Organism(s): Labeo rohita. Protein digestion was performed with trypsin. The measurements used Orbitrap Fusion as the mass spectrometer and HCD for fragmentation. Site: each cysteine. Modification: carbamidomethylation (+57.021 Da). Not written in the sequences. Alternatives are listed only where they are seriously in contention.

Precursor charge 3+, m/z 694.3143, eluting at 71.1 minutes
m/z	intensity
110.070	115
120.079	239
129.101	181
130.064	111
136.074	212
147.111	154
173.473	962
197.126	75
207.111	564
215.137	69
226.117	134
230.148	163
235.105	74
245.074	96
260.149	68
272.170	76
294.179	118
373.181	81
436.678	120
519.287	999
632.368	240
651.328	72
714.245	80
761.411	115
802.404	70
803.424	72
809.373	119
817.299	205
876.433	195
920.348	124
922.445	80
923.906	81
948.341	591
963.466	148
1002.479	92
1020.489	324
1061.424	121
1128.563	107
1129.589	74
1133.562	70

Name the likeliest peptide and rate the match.
SFDADHSGMIGSDELPGAFK
Match confidence: high
Not ruled out: -

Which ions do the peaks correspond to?
  147.11 y1+ +K
  294.18 y2+ +F
  519.29 y5+ +PGA
  260.15 y5++
  632.37 y6+ +L
  761.41 y7+ +E
  876.43 y8+ +D
  963.47 y9+ +S
  1020.49 y10+ +G
  1133.56 y11+ +I
  923.91 y18++
  235.11 b2+ +SF
  817.30 b8+
  948.34 b9+ +M
  1061.42 b10+ +I
  129.10 y1-H2O+
  1002.48 y10-H2O+
  207.11 a2+
  920.35 a9+
  226.12 internal PGA
  245.07 internal DE
  373.18 internal PGAF
  110.07 imm. H
  120.08 imm. F

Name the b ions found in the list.
b2, b8, b9 and b10.

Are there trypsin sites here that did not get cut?
Missed sites: 0.

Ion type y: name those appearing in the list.
y1, y2, y5, y6, y7, y8, y9, y10, y11 and y18.

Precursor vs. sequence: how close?
Calc. m/z 694.3142, error +0.1 ppm.